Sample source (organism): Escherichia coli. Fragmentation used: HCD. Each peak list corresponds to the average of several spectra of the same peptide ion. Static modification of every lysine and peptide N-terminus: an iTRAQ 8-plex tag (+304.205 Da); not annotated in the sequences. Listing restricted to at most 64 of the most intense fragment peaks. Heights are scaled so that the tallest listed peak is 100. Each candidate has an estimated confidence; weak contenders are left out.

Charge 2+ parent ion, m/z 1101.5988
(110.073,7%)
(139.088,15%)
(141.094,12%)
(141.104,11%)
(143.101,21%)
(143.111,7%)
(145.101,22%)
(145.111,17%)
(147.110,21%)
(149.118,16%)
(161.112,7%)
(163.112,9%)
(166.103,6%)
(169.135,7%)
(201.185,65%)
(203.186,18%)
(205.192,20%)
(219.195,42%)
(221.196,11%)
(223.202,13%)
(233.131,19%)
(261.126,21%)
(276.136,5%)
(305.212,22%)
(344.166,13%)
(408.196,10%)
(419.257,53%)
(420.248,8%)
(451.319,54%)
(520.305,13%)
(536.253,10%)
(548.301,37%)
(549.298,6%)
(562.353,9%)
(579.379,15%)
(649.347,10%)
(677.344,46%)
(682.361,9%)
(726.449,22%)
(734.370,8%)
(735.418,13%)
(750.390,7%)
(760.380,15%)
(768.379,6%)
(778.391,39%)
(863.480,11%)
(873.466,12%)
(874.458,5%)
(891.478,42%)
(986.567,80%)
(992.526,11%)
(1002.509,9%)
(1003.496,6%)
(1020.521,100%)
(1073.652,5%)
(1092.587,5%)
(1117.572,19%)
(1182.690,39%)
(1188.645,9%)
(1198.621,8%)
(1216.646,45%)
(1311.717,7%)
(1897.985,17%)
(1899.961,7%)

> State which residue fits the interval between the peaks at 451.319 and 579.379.
Taking the difference yields 128.060, in agreement with glutamine (Q), residue mass 128.059.

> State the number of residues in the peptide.
13 amino acid residues.

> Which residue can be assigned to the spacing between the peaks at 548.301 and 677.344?
gap=129.043; residue=glutamate (E); residue mass=129.043

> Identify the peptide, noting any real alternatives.
1. NEETLEPVPYFQK - firm, 99%

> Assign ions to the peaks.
{"451.319": "y1", "579.379": "y2", "726.449": "y3", "986.567": "y5", "1182.690": "y7", "419.257": "b1", "548.301": "b2", "677.344": "b3", "778.391": "b4", "891.478": "b5", "1020.521": "b6", "1117.572": "b7", "1216.646": "b8", "562.353": "y2-NH3", "760.380": "b4-H2O", "873.466": "b5-H2O", "874.458": "b5-NH3", "1002.509": "b6-H2O", "1003.496": "b6-NH3", "1198.621": "b8-H2O", "520.305": "a2", "649.347": "a3", "750.390": "a4", "863.480": "a5", "992.526": "a6", "1188.645": "a8", "233.131": "PY-CO internal", "261.126": "PY internal", "276.136": "FQ internal", "408.196": "PYF internal", "536.253": "PYFQ internal", "305.212": "tag ion", "549.298": "b2+i"}

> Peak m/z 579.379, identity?
At m/z 579.379: y2, corresponding to the last 2 residues (QK), charge 1+.

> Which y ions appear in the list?
y1, y2, y3, y5 and y7.

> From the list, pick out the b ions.
b1, b2, b3, b4, b5, b6, b7 and b8.

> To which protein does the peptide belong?
Uracil phosphoribosyltransferase (upp, P0A8F0), residues 104 to 116.